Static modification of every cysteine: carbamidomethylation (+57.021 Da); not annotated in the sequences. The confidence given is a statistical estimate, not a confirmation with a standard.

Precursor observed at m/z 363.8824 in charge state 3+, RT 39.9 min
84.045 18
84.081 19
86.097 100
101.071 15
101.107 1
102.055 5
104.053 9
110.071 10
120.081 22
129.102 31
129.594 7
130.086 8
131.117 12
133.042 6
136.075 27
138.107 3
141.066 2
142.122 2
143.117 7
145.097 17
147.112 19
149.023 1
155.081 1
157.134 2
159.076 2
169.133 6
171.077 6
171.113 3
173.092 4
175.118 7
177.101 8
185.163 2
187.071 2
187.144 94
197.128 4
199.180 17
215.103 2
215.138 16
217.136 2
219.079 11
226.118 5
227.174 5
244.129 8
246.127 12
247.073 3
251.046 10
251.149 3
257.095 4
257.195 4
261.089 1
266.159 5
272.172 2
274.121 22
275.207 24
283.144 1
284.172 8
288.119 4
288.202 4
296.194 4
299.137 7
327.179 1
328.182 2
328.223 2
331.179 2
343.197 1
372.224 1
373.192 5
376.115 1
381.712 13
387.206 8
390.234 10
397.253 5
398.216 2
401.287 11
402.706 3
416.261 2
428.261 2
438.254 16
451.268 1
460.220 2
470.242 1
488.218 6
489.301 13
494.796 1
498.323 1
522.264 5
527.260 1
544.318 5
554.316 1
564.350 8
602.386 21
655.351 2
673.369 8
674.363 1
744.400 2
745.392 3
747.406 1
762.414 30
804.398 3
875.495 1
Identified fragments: [(147.112, "y(1)"), (275.207, "y(2)"), (138.107, "y(2)++"), (390.234, "y(3)"), (489.301, "y(4)"), (602.386, "y(5)"), (762.414, "y(6)"), (381.712, "y(6)++"), (875.495, "y(7)"), (438.254, "y(7)++"), (494.796, "y(8)++"), (215.138, "b(2)"), (328.223, "b(3)"), (129.102, "y(1)-H2O"), (130.086, "y(1)-NH3"), (257.195, "y(2)-H2O"), (129.594, "y(2)-NH3++"), (372.224, "y(3)-H2O"), (744.400, "y(6)-H2O"), (745.392, "y(6)-NH3"), (197.128, "b(2)-H2O"), (470.242, "b(4)-H2O"), (187.144, "a(2)"), (199.180, "internal-LI-CO"), (215.103, "internal-VD"), (227.174, "internal-LI"), (244.129, "internal-DK"), (246.127, "internal-IC-CO"), (274.121, "internal-IC"), (343.197, "internal-VDK"), (373.192, "internal-CLV"), (387.206, "internal-LIC"), (488.218, "internal-CLVD"), (84.081, "K-NH3 immonium"), (86.097, "L/I immonium"), (101.107, "K immonium"), (133.042, "C(cam) immonium")]
Candidate sequences:
#1 TLICLVDKK: 99%
Chemical formula: C48H88N12O14S; Precursor mass error: -0.9 ppm; Matched intensity: 62%; Backbone bonds with an ion: 8 of 8; Observed mass: 1088.625 Da; Residues the ladder does not order: none

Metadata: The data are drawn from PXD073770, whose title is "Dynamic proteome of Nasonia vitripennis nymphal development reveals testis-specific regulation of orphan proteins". Derived from Nasonia vitripennis. Digestion protease: trypsin. Acquisition instrument: Q Exactive HF.